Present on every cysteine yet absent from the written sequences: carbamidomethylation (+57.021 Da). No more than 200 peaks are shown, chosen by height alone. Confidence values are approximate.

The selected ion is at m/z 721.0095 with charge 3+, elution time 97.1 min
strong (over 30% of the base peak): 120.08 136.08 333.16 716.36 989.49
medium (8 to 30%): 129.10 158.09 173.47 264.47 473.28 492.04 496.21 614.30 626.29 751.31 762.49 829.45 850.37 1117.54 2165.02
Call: NAFYIGSYQQCINEAQRV
How sure: fairly high
Mods: only the fixed ones
Molecular formula: C94H141N27O30S
Calculated mass: 2160.0058 Da
Precursor mass error: +0.4 ppm
Intensity explained: 70%
Cleavages seen: 7 of 17
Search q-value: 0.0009
Order not shown by the fragments: N1-F3, I5-Q9, N13-E14, A15-V18
Assigned peaks:
immonium F 120.08
immonium Y 136.08
a2 158.09
b3 333.16
y4 473.28
b4 496.21
y10-H2O++ 614.30
y6 716.36
y7 829.45
y8 989.49
y9 1117.54

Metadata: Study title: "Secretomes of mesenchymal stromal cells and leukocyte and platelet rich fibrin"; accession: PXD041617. The sample is from Homo sapiens. Recorded for this sample: material: L-PRF conditioned medium; extract: conditioned medium, 3 kDa ultrafiltration. Digestion enzyme: trypsin. MS/MS on LTQ Orbitrap Elite, fragmentation by HCD.